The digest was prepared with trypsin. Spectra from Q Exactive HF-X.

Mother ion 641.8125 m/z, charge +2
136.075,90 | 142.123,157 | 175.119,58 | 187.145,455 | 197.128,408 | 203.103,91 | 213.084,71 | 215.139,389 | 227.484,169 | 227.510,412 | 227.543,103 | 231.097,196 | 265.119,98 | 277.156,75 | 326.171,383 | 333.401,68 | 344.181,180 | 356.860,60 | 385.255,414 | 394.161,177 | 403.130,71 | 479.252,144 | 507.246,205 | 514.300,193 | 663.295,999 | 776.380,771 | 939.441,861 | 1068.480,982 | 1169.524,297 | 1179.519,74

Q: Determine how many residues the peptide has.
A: Residues: 10.

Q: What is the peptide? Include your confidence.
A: ITEYLC[+45.9877]EPLR (firm, 99%)

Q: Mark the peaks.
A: 136.075 (imm. Y); 175.119 (y1); 187.145 (a2); 197.128 (b2-H2O); 203.103 (internal-TE-CO); 215.139 (b2); 231.097 (internal-TE); 277.156 (internal-YL); 326.171 (b3-H2O); 344.181 (b3); 385.255 (y3); 394.161 (internal-TEY); 479.252 (a4); 507.246 (b4); 514.300 (y4); 663.295 (y5); 776.380 (y6); 939.441 (y7); 1068.480 (y8); 1169.524 (y9)